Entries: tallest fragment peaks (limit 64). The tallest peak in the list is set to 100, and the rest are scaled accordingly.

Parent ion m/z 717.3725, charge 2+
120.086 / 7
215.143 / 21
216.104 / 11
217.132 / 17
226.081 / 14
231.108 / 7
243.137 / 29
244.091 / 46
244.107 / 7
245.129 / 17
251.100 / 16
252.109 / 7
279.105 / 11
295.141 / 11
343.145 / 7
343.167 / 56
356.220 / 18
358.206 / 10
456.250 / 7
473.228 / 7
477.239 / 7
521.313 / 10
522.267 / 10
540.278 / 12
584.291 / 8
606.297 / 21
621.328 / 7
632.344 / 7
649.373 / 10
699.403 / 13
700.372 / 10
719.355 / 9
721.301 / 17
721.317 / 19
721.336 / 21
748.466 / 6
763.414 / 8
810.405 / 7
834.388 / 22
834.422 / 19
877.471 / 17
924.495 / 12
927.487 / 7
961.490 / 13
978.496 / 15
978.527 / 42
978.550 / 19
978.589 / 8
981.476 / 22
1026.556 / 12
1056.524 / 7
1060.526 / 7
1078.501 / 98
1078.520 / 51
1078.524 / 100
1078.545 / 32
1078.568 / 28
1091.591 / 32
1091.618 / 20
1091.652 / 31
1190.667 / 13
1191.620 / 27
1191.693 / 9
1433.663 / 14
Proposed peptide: ELLPFLDENSTR
Confidence: confident
Modified residues: none; Molecular formula: C63H100N16O22; Calculated monoisotopic mass: 1432.7198 Da; Matched intensity: 20%; Bond coverage: 7 of 11; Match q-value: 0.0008; Stretches of unproven order: E1-L2, N9-R12
Fragment matches:
- 477.239: y4
- 606.297: y5
- 721.317: y6
- 834.388: y7
- 981.476: y8
- 1078.520: y9
- 1191.620: y10
- 243.137: b2
- 356.220: b3
- 1060.526: y9-H2O
- 215.143: a2

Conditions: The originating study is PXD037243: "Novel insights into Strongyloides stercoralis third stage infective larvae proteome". The sample comes from Strongyloides stercoralis. Recorded for this sample: material: infective third-stage larvae (iL3); time: 3 days agar plate culture; extract: RapiGest SF in TEAB lysate, tryptic digest. The proteins underwent trypsin digestion. Instrument for these spectra: TripleTOF 5600.